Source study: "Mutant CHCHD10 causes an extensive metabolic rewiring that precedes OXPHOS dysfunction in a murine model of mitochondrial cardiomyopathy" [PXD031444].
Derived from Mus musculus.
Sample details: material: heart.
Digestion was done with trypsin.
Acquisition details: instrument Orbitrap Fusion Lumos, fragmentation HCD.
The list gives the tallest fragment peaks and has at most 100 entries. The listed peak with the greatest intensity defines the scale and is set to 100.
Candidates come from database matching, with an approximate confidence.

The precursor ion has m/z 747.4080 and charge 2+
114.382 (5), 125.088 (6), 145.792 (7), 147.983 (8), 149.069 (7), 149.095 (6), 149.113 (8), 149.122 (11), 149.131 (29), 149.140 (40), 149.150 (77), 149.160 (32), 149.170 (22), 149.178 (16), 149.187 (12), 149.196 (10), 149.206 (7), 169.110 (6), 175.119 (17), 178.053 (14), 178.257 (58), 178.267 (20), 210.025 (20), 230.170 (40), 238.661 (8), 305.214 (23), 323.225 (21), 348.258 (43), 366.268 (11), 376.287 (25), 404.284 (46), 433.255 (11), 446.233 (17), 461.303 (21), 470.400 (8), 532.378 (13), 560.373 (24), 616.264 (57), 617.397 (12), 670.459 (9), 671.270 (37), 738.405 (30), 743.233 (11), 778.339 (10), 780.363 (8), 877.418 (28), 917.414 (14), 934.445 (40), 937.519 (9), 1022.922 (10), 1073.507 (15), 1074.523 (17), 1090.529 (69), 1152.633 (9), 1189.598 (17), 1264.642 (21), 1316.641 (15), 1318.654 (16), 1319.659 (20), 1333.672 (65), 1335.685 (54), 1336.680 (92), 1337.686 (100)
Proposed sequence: [TMTpro]-VGVGPGSVC[Carbamidomethyl]TTR - very high
Molecular formula: C56[13C]7H109N17[15N]2O20S | Theoretical neutral mass: 1492.7993 Da | Bond coverage: 6 of 11 | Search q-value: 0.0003 | Precursor neutral mass: 1492.801 Da | Order not fixed by the main ion series: G6-T11
Fragment annotation:
- y1+, 175.119
- y7+, 780.363
- y8+, 877.418
- y9+, 934.445
- y11+, 1090.529
- b1+, 404.284
- b2+, 461.303
- b3+, 560.373
- b4+, 617.397
- y9-NH3+, 917.414
- y11-NH3+, 1073.507
- a1+, 376.287
- a3+, 532.378
- p-H2O++, 738.405
- intact tag, 305.214